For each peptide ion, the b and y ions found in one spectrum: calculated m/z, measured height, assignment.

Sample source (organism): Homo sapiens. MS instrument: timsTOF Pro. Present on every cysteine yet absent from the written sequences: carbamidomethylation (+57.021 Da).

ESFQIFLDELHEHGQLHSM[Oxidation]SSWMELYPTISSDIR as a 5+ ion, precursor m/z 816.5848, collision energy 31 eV
288.203 714 y2
444.743 780 y8++
490.262 428 y4
577.294 619 y5
690.378 599 y6
791.426 818 y7
888.479 999 y8

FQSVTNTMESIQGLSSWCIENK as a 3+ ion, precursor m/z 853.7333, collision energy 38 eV
261.156 626 y2
276.134 491 b2
390.198 395 y3
462.235 677 b4
503.282 564 y4
512.232 260 y8++
563.282 446 b5
597.285 310 y10++
661.314 711 y11++
663.313 999 y5
677.325 519 b6
717.856 451 y12++
761.372 361 y13++
778.373 632 b7
849.392 248 y6
891.413 277 y15++
909.413 254 b8
936.424 322 y7
1023.456 209 y8
1038.456 282 b9
1125.488 350 b10
1193.562 412 y10
1321.620 113 y11
1366.631 158 b12

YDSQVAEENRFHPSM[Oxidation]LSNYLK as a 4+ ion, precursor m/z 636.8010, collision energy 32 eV
366.130 580 b3
423.260 776 y3
494.188 384 b4
534.773 812 y9++
593.257 526 b5
603.303 678 y10++
624.335 544 y5
737.419 856 y6
793.336 606 b7
876.430 999 y14++
884.455 384 y7
976.470 910 y16++
1026.004 883 y17++
1068.539 535 y9
1476.650 428 b12

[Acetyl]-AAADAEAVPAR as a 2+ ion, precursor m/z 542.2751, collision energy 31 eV
256.129 384 b3
343.209 999 y3
371.156 855 b4
442.193 488 b5
442.277 703 y4
513.314 576 y5
571.236 280 b6
642.273 392 b7
642.357 703 y6
713.394 536 y7
828.421 567 y8
838.394 647 b9
899.458 400 y9

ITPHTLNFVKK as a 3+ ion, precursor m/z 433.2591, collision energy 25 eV
374.276 508 y3
521.345 330 y4
542.319 312 y9++
576.332 999 b10++
635.388 767 y5
748.472 562 y6
986.578 437 y8

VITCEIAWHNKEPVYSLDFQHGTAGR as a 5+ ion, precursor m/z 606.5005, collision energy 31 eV
232.140 714 y2
404.225 478 y4
437.220 621 y8++
461.247 300 y5
494.733 999 y9++
551.275 749 y10++
594.791 706 y11++
598.306 871 y6
676.323 457 y12++
676.843 335 b11++
725.857 692 y13++
726.364 963 y7
774.384 500 y14++
873.433 421 y8
959.974 685 y17++
988.460 628 y9
1110.540 542 b9
1121.543 357 y19++
1188.576 164 y11
1224.583 293 b10
1351.639 507 y12
1352.678 221 b11